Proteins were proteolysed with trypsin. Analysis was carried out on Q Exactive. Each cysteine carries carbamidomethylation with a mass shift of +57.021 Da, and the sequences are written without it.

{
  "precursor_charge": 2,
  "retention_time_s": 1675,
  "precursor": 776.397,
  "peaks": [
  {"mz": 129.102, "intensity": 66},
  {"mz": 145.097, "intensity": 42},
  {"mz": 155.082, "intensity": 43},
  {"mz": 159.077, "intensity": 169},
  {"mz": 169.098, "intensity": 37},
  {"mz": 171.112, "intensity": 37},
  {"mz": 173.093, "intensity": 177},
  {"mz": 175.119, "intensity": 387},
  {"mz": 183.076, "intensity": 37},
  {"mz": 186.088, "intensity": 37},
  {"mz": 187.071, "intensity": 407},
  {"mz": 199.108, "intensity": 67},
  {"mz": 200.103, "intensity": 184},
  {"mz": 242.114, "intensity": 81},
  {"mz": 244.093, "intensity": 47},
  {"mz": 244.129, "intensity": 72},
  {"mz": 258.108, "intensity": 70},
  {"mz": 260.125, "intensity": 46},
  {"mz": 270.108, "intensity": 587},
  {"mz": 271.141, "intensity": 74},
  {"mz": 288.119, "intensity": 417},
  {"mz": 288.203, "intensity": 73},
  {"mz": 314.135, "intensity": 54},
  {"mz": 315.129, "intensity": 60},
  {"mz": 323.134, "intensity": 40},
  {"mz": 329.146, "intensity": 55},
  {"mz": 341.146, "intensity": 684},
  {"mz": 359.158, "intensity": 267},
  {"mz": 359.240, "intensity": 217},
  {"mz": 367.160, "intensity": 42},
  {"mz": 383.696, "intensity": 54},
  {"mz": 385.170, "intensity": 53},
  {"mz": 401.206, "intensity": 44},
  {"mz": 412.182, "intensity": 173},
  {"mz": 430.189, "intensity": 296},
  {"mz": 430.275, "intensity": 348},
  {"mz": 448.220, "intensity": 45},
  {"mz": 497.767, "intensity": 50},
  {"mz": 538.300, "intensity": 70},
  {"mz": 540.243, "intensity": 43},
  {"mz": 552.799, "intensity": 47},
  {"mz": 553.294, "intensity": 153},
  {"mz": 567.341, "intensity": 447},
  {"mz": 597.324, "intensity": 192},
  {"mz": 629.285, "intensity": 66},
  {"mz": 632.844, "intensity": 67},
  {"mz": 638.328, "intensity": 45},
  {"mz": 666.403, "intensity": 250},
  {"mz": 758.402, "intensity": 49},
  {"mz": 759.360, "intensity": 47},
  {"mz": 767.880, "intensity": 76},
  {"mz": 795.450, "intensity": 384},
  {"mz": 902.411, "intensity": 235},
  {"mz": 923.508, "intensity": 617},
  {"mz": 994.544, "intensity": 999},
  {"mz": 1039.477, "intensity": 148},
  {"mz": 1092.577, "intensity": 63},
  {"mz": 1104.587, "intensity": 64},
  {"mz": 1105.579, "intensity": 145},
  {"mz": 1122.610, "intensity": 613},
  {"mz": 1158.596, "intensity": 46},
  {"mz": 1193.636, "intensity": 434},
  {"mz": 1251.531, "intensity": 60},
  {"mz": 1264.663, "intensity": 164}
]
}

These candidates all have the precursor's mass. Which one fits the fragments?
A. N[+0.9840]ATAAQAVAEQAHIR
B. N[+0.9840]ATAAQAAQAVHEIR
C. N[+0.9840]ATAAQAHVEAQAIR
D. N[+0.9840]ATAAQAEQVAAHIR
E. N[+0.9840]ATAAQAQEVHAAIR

Candidate E: N[+0.9840]ATAAQAQEVHAAIR.

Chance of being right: 99%
Fragment ions:
y9: 994.544
b4-18: 341.146
y8: 923.508
y10: 1122.610
b3-18: 270.108
y5: 567.341
y11: 1193.636
b3: 288.119
b2: 187.071
y1: 175.119
y7: 795.450
y4: 430.275
b5: 430.189
b4: 359.158
y6: 666.403
y3: 359.240
y11^2+: 597.324
int(AQ): 200.103
int(AT): 173.093
b5-18: 412.182
a2: 159.077
y12: 1264.663
y10-17^2+: 553.294
y10-17: 1105.579
parent-17^2+: 767.880
int(AAQ): 271.141
y2: 288.203
int(ATA): 244.129
int(QE): 258.108
y12^2+: 632.844
b7: 629.285
y10-18: 1104.587
int(AQE): 329.146
y9^2+: 497.767
y10-18^2+: 552.799
a3: 260.125
int(AT-18): 155.082
b6-18: 540.243
int(AT-28): 145.097